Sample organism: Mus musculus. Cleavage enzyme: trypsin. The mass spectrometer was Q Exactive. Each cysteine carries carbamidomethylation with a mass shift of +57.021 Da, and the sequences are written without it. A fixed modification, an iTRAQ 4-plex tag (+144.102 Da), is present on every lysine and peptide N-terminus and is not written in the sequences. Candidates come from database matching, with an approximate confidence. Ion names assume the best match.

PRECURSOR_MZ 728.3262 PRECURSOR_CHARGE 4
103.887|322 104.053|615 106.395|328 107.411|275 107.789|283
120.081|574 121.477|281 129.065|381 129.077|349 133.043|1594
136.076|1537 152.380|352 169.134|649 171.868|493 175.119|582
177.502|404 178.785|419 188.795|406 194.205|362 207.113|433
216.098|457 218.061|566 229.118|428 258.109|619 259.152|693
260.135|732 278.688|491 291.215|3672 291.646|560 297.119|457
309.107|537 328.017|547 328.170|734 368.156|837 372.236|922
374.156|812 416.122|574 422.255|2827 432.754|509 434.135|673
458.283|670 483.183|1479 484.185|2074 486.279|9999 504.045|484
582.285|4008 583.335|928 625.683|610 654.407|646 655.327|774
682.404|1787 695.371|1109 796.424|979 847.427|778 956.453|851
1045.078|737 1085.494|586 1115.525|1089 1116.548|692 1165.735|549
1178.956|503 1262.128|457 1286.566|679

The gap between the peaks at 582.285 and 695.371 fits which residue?
They sit 113.086 apart, and that matches leucine or isoleucine (L/I) (residue mass 113.084).

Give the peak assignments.
291.215 -> y1 +K, 422.255 -> y2 +M, 582.285 -> y3 +C, 291.646 -> y3(2+), 695.371 -> y4 +L, 796.424 -> y5 +T, 956.453 -> y6 +C, 1085.494 -> y7 +E, 1286.566 -> y9 +SN, 259.152 -> b1 +N, 372.236 -> b2 +L, 486.279 -> b3 +N, 583.335 -> b4 +P, 682.404 -> b5 +V, 1115.525 -> b9, 458.283 -> a3, 654.407 -> a5, 216.098 -> internal-NT, 218.061 -> internal-CG, 434.135 -> internal-CGTD, 104.053 -> Imm-M, 133.043 -> Imm-C(cam), 136.076 -> Imm-Y

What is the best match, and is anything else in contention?
NLNPVCGTDMNTYSNECTLCMK
Estimated probability: 99%